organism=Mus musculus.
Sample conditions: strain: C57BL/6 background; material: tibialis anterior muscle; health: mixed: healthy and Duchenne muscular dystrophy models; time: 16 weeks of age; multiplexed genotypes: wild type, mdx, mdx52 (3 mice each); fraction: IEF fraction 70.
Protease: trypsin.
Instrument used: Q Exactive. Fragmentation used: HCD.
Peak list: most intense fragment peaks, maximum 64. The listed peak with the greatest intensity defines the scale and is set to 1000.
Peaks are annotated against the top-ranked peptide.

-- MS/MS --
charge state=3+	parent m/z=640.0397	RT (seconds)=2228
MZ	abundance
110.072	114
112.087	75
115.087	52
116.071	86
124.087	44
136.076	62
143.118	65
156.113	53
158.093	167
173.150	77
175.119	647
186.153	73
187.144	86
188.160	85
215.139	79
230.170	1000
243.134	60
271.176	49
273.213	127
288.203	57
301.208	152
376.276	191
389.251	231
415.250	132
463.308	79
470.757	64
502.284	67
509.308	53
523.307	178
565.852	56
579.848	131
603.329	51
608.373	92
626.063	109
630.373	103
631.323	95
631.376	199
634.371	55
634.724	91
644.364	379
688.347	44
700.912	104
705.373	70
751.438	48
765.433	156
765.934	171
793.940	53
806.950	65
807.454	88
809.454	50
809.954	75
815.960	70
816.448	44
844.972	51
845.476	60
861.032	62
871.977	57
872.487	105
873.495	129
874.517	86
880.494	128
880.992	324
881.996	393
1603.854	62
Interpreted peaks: 112.09 (immonium R-NH3) | 158.09 (y1-NH3) | 175.12 (y1) | 187.14 (internal TL-CO) | 215.14 (internal TL) | 230.17 (intact tag) | 243.13 (internal LE) | 271.18 (y2-NH3) | 273.21 (a1) | 288.20 (y2) | 301.21 (b1) | 389.25 (y3) | 415.25 (b2) | 502.28 (b3) | 523.31 (b6(2+)) | 579.85 (b7(2+)) | 603.33 (a4) | 631.32 (b4) | 631.38 (y5) | 634.37 (precursor-NH3(3+)) | 644.36 (b8(2+)) | 688.35 (b5) | 700.91 (b9(2+)) | 765.43 (b10(2+)) | 765.93 (b10(2+) M+1) | 806.95 (b11-H2O(2+)) | 807.45 (b11-NH3(2+)) | 809.45 (y12(2+)) | 809.95 (y12(2+) M+1) | 815.96 (b11(2+)) | 873.50 (y7)
Top hit: [+229.1629]-ANSEGK[+229.1629]LELETLR, 0.99
Mods: a TMT 6/10/11-plex tag on the N-terminus and a TMT 6/10/11-plex tag on K6 | Molecular formula: C77[13C]8H146N20[15N]2O27 | Error: +1.9 ppm | Share of listed intensity explained: 62% | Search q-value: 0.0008 | From protein: CAP-Gly domain-containing linker protein 1 (Clip1, Q922J3) | Location: 735-747 | Observed mass: 1917.097 Da | Order not fixed by the main ion series: none